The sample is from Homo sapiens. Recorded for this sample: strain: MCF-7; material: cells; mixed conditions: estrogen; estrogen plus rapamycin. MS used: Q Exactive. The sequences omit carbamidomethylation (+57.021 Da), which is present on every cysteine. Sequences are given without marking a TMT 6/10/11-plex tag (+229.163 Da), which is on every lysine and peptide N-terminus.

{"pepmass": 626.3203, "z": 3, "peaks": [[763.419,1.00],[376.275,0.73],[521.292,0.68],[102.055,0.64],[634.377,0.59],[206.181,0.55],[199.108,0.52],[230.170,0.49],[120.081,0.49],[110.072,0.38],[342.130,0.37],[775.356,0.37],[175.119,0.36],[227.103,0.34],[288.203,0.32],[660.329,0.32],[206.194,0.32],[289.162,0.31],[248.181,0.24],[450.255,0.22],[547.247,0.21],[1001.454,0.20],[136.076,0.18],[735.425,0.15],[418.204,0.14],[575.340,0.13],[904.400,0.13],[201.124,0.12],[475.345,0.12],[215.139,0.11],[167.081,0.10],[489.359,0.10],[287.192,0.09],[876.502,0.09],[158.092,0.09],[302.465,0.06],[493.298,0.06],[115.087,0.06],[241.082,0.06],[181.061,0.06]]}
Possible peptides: {"GYAIELPEDIEENR": "almost certain"}
Mods: only the fixed ones; Chemical formula: C79[13C]4H130N19[15N]O29; Precursor mass error: -1.4 ppm; Intensity explained: 66%; Protein match: Tudor and KH domain-containing protein (TDRKH, Q9Y2W6)
Identified fragments:
175.12 y1
289.16 y2
418.20 y3
547.25 y4
660.33 y5
775.36 y6
904.40 y7
1001.45 y8
287.19 b1
450.26 b2
521.29 b3
634.38 b4
763.42 b5
876.50 b6
158.09 y1-NH3
493.30 a3
735.43 a5
199.11 PE-CO internal
227.10 PE internal
342.13 PED internal
102.06 Imm-E
136.08 Imm-Y
230.17 cleaved tag